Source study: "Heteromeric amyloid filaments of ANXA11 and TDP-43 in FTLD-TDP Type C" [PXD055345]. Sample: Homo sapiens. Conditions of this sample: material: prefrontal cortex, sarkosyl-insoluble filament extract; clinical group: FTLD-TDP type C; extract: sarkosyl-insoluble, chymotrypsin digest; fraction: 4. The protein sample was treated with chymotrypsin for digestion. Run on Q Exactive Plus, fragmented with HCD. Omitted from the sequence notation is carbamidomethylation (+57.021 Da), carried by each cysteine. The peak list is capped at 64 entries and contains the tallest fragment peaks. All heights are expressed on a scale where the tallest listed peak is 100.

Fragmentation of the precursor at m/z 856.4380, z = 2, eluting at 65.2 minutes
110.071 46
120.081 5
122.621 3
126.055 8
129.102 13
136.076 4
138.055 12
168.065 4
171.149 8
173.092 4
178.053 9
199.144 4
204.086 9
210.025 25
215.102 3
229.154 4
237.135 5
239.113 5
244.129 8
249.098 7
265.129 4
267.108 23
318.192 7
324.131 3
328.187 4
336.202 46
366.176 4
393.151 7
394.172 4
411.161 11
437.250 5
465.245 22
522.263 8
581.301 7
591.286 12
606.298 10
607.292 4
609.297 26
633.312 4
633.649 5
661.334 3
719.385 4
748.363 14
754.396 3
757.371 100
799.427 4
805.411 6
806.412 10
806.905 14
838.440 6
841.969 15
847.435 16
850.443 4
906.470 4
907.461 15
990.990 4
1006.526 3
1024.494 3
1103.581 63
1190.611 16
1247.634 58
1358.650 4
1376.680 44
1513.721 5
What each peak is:
| m/z | ion |
|---|---|
| 606.298 | y(5) |
| 719.385 | y(6) |
| 806.412 | y(7) |
| 907.461 | y(8) |
| 1006.526 | y(9) |
| 1103.581 | y(10) |
| 1190.611 | y(11) |
| 1247.634 | y(12) |
| 1376.680 | y(13) |
| 757.371 | y(14)²⁺ |
| 806.905 | y(15)²⁺ |
| 199.144 | b(2) |
| 336.202 | b(3) |
| 465.245 | b(4) |
| 522.263 | b(5) |
| 609.297 | b(6) |
| 805.411 | b(8) |
| 906.470 | b(9) |
| 754.396 | b(15)²⁺ |
| 748.363 | y(14)-H2O²⁺ |
| 318.192 | b(3)-H2O |
| 591.286 | b(6)-H2O |
| 171.149 | a(2) |
| 437.250 | a(4) |
| 581.301 | a(6) |
| 847.435 | prec-H2O²⁺ |
| 237.135 | internal VH |
| 239.113 | internal HE-CO |
| 249.098 | internal HE-H2O |
| 267.108 | internal HE |
| 324.131 | internal HEG |
| 366.176 | internal VHE |
| 411.161 | internal HEGS |
| 110.071 | imm. H |
Candidate peptides:
* VVHEGSPVTSISARSW: 0.99
PTMs: none
Formula: C75H118N22O24
Precursor error: -4.4 ppm
Share of listed intensity explained: 77%
Organism: Homo sapiens
Order taken from the database: S12-S15